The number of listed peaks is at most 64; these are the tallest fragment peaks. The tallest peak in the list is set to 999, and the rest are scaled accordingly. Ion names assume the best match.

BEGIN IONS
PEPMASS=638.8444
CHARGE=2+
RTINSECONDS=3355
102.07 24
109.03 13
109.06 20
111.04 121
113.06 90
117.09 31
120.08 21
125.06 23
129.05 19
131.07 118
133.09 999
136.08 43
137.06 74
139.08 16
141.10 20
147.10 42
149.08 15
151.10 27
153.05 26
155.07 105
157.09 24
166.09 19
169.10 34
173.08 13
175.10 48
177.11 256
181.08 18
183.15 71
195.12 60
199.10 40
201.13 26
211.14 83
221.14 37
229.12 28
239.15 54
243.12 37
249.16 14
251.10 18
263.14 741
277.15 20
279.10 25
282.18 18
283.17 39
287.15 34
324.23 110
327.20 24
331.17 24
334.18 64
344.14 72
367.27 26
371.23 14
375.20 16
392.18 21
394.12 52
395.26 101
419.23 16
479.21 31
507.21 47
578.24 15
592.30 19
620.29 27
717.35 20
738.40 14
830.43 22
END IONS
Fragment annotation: F immonium 120.08, Y immonium 136.08, y1+ 166.09, a2+ 201.13, b2+ 229.12, y2+ 263.14, int LAP 282.18, int LPI 324.23, y3+ 334.18, b3+ 344.14, int DYL 392.18, int DDY 394.12, int PILA 395.26, a4+ 479.21, b4+ 507.21, a5+ 592.30, b5+ 620.29, b6+ 717.35, b7+ 830.43
Sequence: IDDYLPILAPF
ID confidence: 50%
Also possible: LDDYLPILAPF (50%)
These differ only by I and L, which have the same mass.

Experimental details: This sample is of Arabidopsis thaliana origin. Conditions of this sample: material: anthers; time: flower stage 12-15; genotype: QQS overexpression (35S:QQS-GFP); extract: anti-GFP immunoprecipitation. The protease used was trypsin. Instrument: LTQ (fragmentation by HCD).